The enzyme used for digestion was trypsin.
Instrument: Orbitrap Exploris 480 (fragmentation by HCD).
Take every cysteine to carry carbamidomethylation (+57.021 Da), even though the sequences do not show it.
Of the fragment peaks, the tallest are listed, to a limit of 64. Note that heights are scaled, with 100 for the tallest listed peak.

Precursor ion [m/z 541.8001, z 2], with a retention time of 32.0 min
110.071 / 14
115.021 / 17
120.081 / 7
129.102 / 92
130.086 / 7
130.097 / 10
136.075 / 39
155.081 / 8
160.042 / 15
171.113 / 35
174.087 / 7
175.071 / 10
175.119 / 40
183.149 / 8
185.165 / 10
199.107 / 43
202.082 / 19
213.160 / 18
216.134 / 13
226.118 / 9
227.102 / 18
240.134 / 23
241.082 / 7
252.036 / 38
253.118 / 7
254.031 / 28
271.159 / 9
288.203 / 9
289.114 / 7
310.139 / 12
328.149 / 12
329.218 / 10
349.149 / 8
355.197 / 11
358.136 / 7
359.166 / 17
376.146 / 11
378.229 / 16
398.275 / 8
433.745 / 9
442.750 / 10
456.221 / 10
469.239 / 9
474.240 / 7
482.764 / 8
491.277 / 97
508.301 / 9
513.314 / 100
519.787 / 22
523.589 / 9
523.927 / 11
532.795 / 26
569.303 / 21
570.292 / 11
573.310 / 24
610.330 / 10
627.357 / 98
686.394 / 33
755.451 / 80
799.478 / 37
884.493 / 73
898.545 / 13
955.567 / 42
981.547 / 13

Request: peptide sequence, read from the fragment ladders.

The neutral mass is 1081.586 Da for the 2+ precursor at m/z 541.8001.

y ions, from the C-terminus, starting at water plus a proton (19.018):
y1 175.119: +156.101 = R
y2 288.203: +113.084 = L/I
y4 513.314: +225.111 = a gap, perhaps P + Q
y5 627.357: +114.043 = N
y6 755.451: +128.094 = K
y7 884.493: +129.042 = E
y8 981.547: +97.054 = P
What is left from the last y ion to MH+: 101.05 = T

b series (read from the N-terminus; start 1.007, a proton):
b2 199.107: +198.100 = a gap, perhaps P + T
b3 328.149: +129.042 = E
b5 570.292: +242.143 = a gap, perhaps E + L/I, or K + N

That gives TPEKN[225.111 Da]LR; these steps do not settle the rest. Mass does not tell L from I, so L stands for either.

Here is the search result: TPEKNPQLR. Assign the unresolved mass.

PQ weighs 225.111, for the gap of 225.111.
Its calculated mass is 1081.588 Da, and the precursor gives 1081.586.

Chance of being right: 0.99
Fragment matches:
* 175.119 = y1
* 288.203 = y2
* 513.314 = y4
* 627.357 = y5
* 755.451 = y6
* 378.229 = y6^2
* 884.493 = y7
* 442.750 = y7^2
* 981.547 = y8
* 491.277 = y8^2
* 199.107 = b2
* 328.149 = b3
* 570.292 = b5
* 610.330 = y5-NH3
* 433.745 = y7-H2O^2
* 482.764 = y8-NH3^2
* 310.139 = b3-H2O
* 171.113 = a2
* 532.795 = prec-H2O^2
* 226.118 = int. PQ
* 227.102 = int. PE
* 355.197 = int. PEK
* 469.239 = int. PEKN